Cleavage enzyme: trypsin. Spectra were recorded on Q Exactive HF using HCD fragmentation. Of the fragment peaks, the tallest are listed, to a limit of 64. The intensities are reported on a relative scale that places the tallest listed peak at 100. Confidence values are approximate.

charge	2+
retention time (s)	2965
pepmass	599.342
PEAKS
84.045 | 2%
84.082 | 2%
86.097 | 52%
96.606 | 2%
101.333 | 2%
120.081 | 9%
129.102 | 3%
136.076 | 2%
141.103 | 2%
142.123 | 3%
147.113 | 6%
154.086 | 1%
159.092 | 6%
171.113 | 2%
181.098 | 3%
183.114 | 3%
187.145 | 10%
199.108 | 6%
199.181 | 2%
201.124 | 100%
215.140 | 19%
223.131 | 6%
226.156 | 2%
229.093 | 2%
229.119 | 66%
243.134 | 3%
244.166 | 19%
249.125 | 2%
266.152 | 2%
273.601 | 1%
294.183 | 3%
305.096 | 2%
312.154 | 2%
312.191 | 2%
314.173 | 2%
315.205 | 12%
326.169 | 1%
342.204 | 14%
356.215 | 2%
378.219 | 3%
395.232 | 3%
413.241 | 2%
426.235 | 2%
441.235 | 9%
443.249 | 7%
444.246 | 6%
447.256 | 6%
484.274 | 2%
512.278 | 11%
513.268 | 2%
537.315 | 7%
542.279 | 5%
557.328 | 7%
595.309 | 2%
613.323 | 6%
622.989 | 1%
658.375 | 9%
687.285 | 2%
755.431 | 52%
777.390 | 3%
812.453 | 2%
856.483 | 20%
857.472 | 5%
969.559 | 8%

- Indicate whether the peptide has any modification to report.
  Negative.

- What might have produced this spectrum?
  DLLTPTLEAPK (99%)

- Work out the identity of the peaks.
  147.113 y1
244.166 y2
315.205 y3
444.246 y4
557.328 y5
658.375 y6
755.431 y7
378.219 y7^2+
856.483 y8
969.559 y9
229.119 b2
342.204 b3
443.249 b4
129.102 y1-18
226.156 y2-18
426.235 y4-18
201.124 a2
171.113 int TP-28
181.098 int TP-18
187.145 int LT-28
199.108 int TP
215.140 int LT
243.134 int LE
294.183 int LTP-18
312.191 int LTP
314.173 int LEA
413.241 int LTPT
441.235 int PTLE
84.045 imm E-18
84.082 imm K-17
86.097 imm L/I

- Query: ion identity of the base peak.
  The peak at m/z 201.124 is a2: the first 2 residues (DL), charge 1+, minus CO.

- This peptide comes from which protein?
  Carnitine O-acetyltransferase, mitochondrial (SMACR_01845, A0A8S9A5W8), residues 631 to 641.

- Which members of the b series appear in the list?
  b2, b3 and b4.

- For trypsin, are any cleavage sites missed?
  Zero.